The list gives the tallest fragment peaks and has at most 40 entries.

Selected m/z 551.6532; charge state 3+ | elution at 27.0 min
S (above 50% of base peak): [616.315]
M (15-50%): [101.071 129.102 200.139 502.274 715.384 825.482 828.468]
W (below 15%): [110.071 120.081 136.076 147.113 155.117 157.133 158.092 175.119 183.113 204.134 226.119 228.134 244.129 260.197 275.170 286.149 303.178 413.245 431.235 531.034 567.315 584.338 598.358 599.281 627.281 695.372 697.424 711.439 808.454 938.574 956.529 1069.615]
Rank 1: NLDKLIQLVNAQQR (almost certain)
Modifications: none
Elemental formula: C71H125N23O22
Monoisotopic mass: 1651.9370 Da
Precursor mass error: +0.5 ppm
Intensity explained: 73%
Bonds covered: 10 of 13
Peak annotations:
| m/z | ion |
|---|---|
| 175.12 | y1 |
| 303.18 | y2 |
| 431.24 | y3 |
| 502.27 | y4 |
| 616.32 | y5 |
| 715.38 | y6 |
| 828.47 | y7 |
| 956.53 | y8 |
| 1069.62 | y9 |
| 228.13 | b2 |
| 584.34 | b5 |
| 697.42 | b6 |
| 825.48 | b7 |
| 413.25 | b7²⁺ |
| 938.57 | b8 |
| 158.09 | y1-NH3 |
| 286.15 | y2-NH3 |
| 599.28 | y5-NH3 |
| 567.32 | b5-NH3 |
| 808.45 | b7-NH3 |
| 200.14 | a2 |
| 244.13 | internal DK |
| 101.07 | immonium Q |

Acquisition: Digestion enzyme: trypsin. Recorded on Orbitrap Exploris 480.